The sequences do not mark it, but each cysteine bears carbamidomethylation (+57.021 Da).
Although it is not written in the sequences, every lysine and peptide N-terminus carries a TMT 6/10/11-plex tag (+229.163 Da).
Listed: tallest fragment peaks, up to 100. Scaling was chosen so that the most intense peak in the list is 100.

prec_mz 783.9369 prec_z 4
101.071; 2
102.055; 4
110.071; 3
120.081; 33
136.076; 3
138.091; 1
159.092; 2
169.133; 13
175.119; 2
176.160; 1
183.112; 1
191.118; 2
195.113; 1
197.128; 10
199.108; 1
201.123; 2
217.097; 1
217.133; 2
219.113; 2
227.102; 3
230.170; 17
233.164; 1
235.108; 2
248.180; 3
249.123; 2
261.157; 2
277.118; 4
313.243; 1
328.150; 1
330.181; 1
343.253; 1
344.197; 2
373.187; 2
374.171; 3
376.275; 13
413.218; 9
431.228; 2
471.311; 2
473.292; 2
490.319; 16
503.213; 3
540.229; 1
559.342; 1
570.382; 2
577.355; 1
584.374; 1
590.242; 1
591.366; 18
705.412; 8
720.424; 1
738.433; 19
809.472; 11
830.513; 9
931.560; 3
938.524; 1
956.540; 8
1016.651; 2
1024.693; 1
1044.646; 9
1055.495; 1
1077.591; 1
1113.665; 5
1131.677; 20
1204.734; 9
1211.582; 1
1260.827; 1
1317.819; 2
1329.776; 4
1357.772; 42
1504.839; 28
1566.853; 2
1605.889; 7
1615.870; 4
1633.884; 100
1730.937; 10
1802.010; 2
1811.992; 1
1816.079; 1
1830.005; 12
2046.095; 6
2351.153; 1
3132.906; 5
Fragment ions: 101.071 imm(Q), 102.055 imm(E), 120.081 imm(F), 169.133 PV-CO internal, 183.112 IS-H2O internal, 191.118 FA-CO internal, 197.128 PV internal, 199.108 PE-CO internal, 201.123 IS internal, 217.097 FS-H2O internal, 219.113 FA internal, 227.102 PE internal, 230.170 intact tag, 235.108 FS internal, 249.123 FT internal, 277.118 EF internal, 344.197 PVF internal, 374.171 PEF internal, 376.275 y1, 431.228 PVFS internal, 473.292 y2-NH3, 490.319 y2, 503.213 PEFE internal, 591.366 y3, 720.424 y4-H2O, 738.433 y4, 809.472 y5, 830.513 b3, 931.560 b4, 938.524 y6-H2O, 956.540 y6, 1016.651 a5, 1044.646 b5, 1113.665 b6-H2O, 1131.677 b6, 1329.776 a8, 1357.772 b8, 1504.839 b9, 1605.889 a10, 1615.870 b10-H2O, 1633.884 b10, 1730.937 b11, 1802.010 a12, 1811.992 b12-H2O, 1830.005 b12, 2046.095 b14-H2O
Best candidate: KQDTISPEFEPVFSLFAFTNK
Confidence: firm, 99%
Modified residues: only the fixed ones
Precursor mass error: +1.1 ppm
Bonds covered: 15 of 20
Precursor neutral mass: 3131.718 Da
Stretches of unproven order: K1-D3, P7-E8, F13-L15

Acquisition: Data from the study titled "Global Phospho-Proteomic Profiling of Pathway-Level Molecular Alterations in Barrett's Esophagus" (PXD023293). Material from Homo sapiens was analysed. Experimental condition: material: esophageal biopsy; multiplexed: Barrett's esophagus, paired adjacent normal and non-Barrett's control biopsies. enzyme=trypsin. Acquisition was done on Q Exactive HF-X. Fragment m/z values are singly charged equivalents where a charge could be assigned, and as recorded otherwise.